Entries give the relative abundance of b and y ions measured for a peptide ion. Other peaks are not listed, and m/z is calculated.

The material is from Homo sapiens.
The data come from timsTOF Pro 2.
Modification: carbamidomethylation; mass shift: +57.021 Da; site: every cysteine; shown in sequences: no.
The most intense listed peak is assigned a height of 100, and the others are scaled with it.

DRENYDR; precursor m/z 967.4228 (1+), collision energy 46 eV
(272.135 11%) = b2;
(290.146 100%) = y2;
(515.221 74%) = b4;
(696.295 94%) = y5;
(793.311 64%) = b6;
(852.396 91%) = y6

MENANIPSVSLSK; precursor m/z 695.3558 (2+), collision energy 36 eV
(375.133 63%) = b3;
(434.261 58%) = y4;
(446.170 67%) = b4;
(560.213 81%) = b5;
(620.361 58%) = y6;
(673.297 73%) = b6;
(717.414 100%) = y7;
(830.498 44%) = y8;
(944.541 54%) = y9

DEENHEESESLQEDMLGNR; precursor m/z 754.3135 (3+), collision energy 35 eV
(289.162 26%) = y2;
(346.183 83%) = y3;
(459.267 60%) = y4;
(481.722 26%) = y8++;
(538.264 36%) = y9++;
(550.194 34%) = b9++;
(590.308 76%) = y5;
(593.710 27%) = b10++;
(625.221 14%) = b5;
(650.252 38%) = b11++;
(705.335 90%) = y6;
(714.281 33%) = b12++;
(754.264 43%) = b6;
(778.803 31%) = b13++;
(834.377 100%) = y7;
(836.316 29%) = b14++;
(883.306 15%) = b7;
(887.389 19%) = y15++;
(944.411 11%) = y16++;
(962.436 35%) = y8;
(970.338 43%) = b8;
(1075.520 24%) = y9;
(1099.381 19%) = b9;
(1162.552 18%) = y10;
(1186.413 18%) = b10;
(1299.497 32%) = b11

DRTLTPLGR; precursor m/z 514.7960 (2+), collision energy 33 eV
(442.277 76%) = y4;
(486.267 100%) = b4;
(543.325 79%) = y5;
(587.315 63%) = b5;
(656.409 38%) = y6;
(757.457 20%) = y7;
(797.452 40%) = b7;
(854.473 25%) = b8

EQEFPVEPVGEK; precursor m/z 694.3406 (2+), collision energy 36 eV
(258.108 57%) = b2;
(276.155 32%) = y2;
(333.177 24%) = y3;
(387.151 40%) = b3;
(432.245 51%) = y4;
(529.298 62%) = y5;
(534.219 54%) = b4;
(658.341 38%) = y6;
(730.341 32%) = b6;
(757.409 32%) = y7;
(854.462 100%) = y8;
(1001.530 23%) = y9;
(1055.504 39%) = b9;
(1112.526 27%) = b10;
(1130.573 30%) = y10

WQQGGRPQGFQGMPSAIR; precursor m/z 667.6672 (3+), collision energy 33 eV
(288.203 45%) = y2;
(315.145 33%) = b2;
(543.325 43%) = y5;
(731.387 52%) = y7;
(779.899 52%) = y15++;
(843.928 100%) = y16++;
(859.445 30%) = y8;
(907.958 24%) = y17++;
(1142.549 31%) = b10;
(1327.629 32%) = b12

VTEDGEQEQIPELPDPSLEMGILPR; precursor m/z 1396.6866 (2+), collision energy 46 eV
(272.172 84%) = y2;
(385.256 100%) = y3;
(888.358 58%) = b8;
(1129.501 42%) = b10;
(1355.596 42%) = b12;
(1468.680 36%) = b13

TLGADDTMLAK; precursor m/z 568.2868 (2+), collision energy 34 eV
(215.139 49%) = b2;
(272.160 23%) = b3;
(331.234 70%) = y3;
(462.274 48%) = y4;
(563.322 28%) = y5;
(573.251 26%) = b6;
(678.349 29%) = y6;
(793.376 31%) = y7;
(864.413 44%) = y8;
(921.435 100%) = y9;
(1034.519 19%) = y10

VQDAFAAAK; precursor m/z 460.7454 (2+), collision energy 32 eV
(289.187 100%) = y3;
(360.224 85%) = y4;
(507.293 92%) = y5;
(578.330 67%) = y6;
(632.304 84%) = b6;
(693.357 96%) = y7;
(821.415 39%) = y8

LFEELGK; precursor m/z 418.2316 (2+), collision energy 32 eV
(204.134 100%) = y2;
(317.218 62%) = y3;
(446.261 64%) = y4;
(519.245 73%) = b4;
(575.304 65%) = y5;
(722.372 48%) = y6

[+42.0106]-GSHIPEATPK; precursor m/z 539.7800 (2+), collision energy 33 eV
(324.130 100%) = b3;
(642.346 47%) = y6;
(663.310 57%) = b6;
(734.347 47%) = b7;
(755.430 64%) = y7;
(892.489 77%) = y8;
(932.447 94%) = b9